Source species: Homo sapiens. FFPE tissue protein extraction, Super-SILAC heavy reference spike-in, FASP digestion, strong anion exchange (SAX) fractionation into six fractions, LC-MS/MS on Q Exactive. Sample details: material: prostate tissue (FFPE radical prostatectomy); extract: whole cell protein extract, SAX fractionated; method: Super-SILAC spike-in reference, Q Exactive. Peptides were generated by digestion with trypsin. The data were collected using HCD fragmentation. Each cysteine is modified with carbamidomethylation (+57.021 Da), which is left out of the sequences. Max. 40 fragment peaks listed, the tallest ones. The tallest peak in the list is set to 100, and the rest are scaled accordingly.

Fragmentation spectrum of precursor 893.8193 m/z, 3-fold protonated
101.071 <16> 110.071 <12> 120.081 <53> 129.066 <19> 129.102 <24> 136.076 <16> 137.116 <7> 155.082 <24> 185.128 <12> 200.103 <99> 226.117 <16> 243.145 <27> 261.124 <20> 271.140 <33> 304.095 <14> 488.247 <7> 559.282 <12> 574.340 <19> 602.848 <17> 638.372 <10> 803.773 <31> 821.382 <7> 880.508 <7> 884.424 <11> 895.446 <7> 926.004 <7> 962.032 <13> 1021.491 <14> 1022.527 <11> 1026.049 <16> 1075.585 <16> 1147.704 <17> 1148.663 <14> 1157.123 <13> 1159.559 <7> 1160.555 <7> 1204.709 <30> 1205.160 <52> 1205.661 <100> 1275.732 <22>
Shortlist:
1. AGAAPYVQAFDSLLAGPVAEYLKISK, very likely
Modifications: none; Molecular formula: C125H195N29O36; Theoretical neutral mass: 2678.4320 Da; Mass error: +1.5 ppm; Intensity explained: 74%; Bonds covered: 8 of 25; Order not fixed by the main ion series: A1-G2, P5-A9, F10-L14, P17-A19, E20-K26
Peaks accounted for:
- a2, 101.071
- Imm-F, 120.081
- b2, 129.066
- y1-18, 129.102
- Imm-Y, 136.076
- internal GP, 155.082
- internal LA, 185.128
- b3, 200.103
- internal AGP, 226.117
- a4, 243.145
- internal PY, 261.124
- b4, 271.140
- internal PYVQ, 488.247
- y10(2+), 574.340
- y11(2+), 602.848
- y12(2+), 638.372
- y7, 880.508
- y17(2+), 926.004
- b12-18, 1160.555
- y11, 1204.709
- y22(2+), 1205.160
- y22(2+) isotope, 1205.661
- y12, 1275.732